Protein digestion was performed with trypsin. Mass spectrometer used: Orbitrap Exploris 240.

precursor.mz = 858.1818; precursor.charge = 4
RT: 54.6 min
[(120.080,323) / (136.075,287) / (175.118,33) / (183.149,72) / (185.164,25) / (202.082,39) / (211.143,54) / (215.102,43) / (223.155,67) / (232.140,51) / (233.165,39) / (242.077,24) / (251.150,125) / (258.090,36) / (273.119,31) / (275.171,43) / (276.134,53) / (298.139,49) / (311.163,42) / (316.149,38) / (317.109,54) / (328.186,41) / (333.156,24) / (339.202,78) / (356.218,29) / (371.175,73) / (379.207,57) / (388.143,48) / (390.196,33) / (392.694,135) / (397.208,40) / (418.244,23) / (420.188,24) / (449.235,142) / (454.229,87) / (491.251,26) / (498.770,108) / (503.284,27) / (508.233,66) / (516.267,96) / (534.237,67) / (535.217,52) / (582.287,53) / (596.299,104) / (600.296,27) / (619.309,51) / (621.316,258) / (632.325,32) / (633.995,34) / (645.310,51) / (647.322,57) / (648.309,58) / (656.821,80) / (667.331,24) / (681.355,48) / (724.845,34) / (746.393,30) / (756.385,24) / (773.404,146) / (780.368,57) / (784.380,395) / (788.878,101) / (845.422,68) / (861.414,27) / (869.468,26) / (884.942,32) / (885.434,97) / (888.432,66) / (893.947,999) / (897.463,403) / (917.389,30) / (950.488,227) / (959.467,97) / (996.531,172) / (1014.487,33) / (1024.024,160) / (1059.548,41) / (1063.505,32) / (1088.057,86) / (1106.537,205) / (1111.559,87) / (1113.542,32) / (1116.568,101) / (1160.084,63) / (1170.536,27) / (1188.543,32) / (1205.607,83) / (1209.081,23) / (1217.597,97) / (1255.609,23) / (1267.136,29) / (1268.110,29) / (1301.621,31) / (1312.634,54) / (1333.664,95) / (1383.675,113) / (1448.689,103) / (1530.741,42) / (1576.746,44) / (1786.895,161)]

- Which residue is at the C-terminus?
  Arginine (R)

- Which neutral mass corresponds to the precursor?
  First m/z − 1.00728, then × 4: 3428.698 Da.

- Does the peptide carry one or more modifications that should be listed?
  Yes. Mods: carbamidomethylation on C4.

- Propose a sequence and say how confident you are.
  HLPC[+57.0215]IYLVDSGGAFLPLQDQVFADKEHFGR (high, 99%)

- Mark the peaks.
  imm(F) (120.08), imm(Y) (136.08), y1 (175.12), int LP-CO (183.15), int SGG (202.08), int LP (211.14), int VD (215.10), a2 (223.16), y2 (232.14), b2 (251.15), int PC[+57.0215] (258.09), int SGGA (273.12), int GAF (276.13), b5²⁺ (311.16), int DSGG (317.11), int LVD (328.19), int GGAF (333.16), int PLQ (339.20), int LPC[+57.0215] (371.18), y3 (379.21), b6²⁺ (392.69), b7²⁺ (449.24), int PLQD (454.23), int YLVD (491.25), b8²⁺ (498.77), b4 (508.23), y4 (516.27), int PC[+57.0215]IY (534.24), int PLQDQ (582.29), y15³⁺ (596.30), b11-H2O²⁺ (619.31), b5 (621.32), y16³⁺ (634.00), y5 (645.31), int PC[+57.0215]IYL (647.32), b12²⁺ (656.82), y11²⁺ (667.33), int PLQDQV (681.36), y12²⁺ (724.85), int PC[+57.0215]IYLV (746.39), y6-NH3 (756.39), y6 (773.40), y13-NH3²⁺ (780.37), b6 (784.38), y13²⁺ (788.88), y14²⁺ (845.42), a7 (869.47), y15-H2O²⁺ (884.94), y15-NH3²⁺ (885.43), y7 (888.43), y15²⁺ (893.95), b7 (897.46), y16²⁺ (950.49), y8 (959.47), b8 (996.53), y17²⁺ (1024.02), y18²⁺ (1059.55), y19²⁺ (1088.06), y9 (1106.54), b9 (1111.56), y20²⁺ (1116.57), y21²⁺ (1160.08), y10 (1205.61), y22-NH3²⁺ (1209.08), y22²⁺ (1217.60), b11 (1255.61), y23²⁺ (1267.14), b12 (1312.63), y11 (1333.66), b13 (1383.68), y12 (1448.69), b14 (1530.74), y13 (1576.75), y15 (1786.90)

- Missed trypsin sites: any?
  1, namely after K25.

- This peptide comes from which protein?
  Propionyl CoA carboxylase beta subunit (lpg1827, Q5ZUH1, Legionella pneumophila), residues 136 to 165.

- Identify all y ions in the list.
  y1, y2, y3, y4, y5, y6, y7, y8, y9, y10, y11, y12, y13, y14, y15, y16, y17, y18, y19, y20, y21, y22 and y23.